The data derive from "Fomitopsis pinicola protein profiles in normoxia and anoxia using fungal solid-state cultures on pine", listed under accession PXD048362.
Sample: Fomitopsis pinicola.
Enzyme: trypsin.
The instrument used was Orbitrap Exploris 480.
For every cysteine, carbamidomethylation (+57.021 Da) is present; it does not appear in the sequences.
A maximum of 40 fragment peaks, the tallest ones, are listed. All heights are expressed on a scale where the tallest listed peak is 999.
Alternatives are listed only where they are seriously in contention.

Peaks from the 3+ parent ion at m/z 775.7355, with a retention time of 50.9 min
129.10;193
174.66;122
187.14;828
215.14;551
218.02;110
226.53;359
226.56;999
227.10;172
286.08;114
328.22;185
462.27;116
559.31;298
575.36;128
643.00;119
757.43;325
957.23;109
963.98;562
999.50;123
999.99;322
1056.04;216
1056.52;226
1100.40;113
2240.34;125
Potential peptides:
- TIIAPEANRTDIEENVPESVK [0.60]
Precursor neutral mass: 2324.185 Da
Fragment ions: {"559.31": "y5", "963.98": "y17++", "999.50": "y18++", "1056.04": "y19++", "215.14": "b2", "328.22": "b3", "129.10": "y1-H2O", "187.14": "a2", "227.10": "internal-PE"}